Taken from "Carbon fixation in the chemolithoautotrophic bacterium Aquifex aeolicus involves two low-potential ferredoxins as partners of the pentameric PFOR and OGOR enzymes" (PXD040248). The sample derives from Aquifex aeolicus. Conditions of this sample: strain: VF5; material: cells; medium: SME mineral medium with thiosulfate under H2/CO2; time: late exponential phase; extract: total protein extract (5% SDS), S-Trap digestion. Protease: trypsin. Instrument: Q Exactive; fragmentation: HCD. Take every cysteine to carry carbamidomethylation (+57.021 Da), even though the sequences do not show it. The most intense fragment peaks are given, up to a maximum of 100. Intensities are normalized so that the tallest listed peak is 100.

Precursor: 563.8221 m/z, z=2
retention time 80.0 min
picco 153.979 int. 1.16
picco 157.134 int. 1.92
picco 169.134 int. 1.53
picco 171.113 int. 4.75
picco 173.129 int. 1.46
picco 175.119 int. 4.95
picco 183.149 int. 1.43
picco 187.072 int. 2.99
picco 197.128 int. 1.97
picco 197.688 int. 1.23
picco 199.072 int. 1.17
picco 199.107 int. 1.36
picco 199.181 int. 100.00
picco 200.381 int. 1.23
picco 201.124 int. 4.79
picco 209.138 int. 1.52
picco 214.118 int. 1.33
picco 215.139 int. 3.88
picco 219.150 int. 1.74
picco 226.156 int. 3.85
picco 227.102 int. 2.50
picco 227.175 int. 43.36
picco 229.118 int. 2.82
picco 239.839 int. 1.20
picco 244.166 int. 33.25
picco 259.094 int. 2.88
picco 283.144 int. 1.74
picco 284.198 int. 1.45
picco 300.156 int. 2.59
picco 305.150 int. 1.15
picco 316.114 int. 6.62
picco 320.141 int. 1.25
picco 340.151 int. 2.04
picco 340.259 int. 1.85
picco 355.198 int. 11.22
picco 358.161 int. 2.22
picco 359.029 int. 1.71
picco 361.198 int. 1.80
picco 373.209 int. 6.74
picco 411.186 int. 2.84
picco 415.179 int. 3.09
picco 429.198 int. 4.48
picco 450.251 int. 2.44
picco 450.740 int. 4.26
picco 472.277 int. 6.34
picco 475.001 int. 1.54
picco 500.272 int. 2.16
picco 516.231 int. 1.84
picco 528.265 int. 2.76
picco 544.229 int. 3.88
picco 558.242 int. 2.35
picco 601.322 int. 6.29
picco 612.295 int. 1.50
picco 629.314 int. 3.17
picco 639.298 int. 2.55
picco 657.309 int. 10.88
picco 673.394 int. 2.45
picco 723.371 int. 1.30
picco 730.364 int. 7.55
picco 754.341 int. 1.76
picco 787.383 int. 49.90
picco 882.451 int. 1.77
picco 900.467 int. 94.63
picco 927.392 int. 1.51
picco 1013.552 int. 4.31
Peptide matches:
1) LILGEEVEPK (almost certain, 99%)
Molecular formula: C51H87N11O17; Monoisotopic mass: 1125.6281 Da; Share of listed intensity explained: 84%; Backbone bonds with an ion: 8 of 9; Source protein: Glutamate racemase (murI, O66662); Protein's organism: Aquifex aeolicus
Fragment annotation: y2+ at 244.166 | y3+ at 373.209 | y4+ at 472.277 | y5+ at 601.322 | y6+ at 730.364 | y7+ at 787.383 | y8+ at 900.467 | y8++ at 450.740 | y9+ at 1013.552 | b2+ at 227.175 | b3+ at 340.259 | y2-H2O+ at 226.156 | y3-H2O+ at 355.198 | y8-H2O+ at 882.451 | a2+ at 199.181 | internal-LG at 171.113 | internal-GE at 187.072 | internal-EP-CO at 199.107 | internal-EV-CO at 201.124 | internal-EP at 227.102 | internal-EV at 229.118 | internal-EE at 259.094 | internal-ILG at 284.198 | internal-LGE at 300.156 | internal-GEE at 316.114 | internal-EEV-H2O at 340.151 | internal-EEV at 358.161 | internal-GEEV at 415.179 | internal-LGEE at 429.198